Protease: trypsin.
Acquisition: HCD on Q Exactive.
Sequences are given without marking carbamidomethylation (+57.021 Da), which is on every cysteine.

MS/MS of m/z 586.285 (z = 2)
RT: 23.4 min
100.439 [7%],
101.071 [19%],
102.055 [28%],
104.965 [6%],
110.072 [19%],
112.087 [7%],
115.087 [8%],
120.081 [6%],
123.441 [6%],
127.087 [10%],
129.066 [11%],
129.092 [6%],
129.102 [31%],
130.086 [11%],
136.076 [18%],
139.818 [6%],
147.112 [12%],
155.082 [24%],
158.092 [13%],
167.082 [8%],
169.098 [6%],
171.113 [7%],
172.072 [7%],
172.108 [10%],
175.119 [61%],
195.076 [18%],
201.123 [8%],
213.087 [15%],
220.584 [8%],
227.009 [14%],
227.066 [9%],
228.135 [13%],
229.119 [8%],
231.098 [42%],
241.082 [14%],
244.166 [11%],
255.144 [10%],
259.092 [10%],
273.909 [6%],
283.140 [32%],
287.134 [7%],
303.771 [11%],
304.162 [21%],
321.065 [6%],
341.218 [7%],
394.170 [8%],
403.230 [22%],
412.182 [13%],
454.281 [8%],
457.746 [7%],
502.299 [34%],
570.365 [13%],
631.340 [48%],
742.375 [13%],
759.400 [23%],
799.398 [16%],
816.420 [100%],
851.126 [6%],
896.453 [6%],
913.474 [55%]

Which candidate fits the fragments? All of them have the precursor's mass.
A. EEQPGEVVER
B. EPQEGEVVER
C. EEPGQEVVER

Answer C: EEPGQEVVER.

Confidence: almost certain
Assignments:
101.07,Imm-Q
102.06,a1
112.09,Imm-R-NH3
127.09,internal PG-CO
155.08,internal PG
158.09,y1-NH3
175.12,y1
201.12,internal EV-CO
229.12,internal EV
231.10,a2
241.08,b2-H2O
259.09,b2
283.14,internal PGQ
287.13,y2-NH3
304.16,y2
403.23,y3
412.18,internal EPGQ
502.30,y4
631.34,y5
742.38,y6-NH3
759.40,y6
799.40,y7-NH3
816.42,y7
896.45,y8-NH3
913.47,y8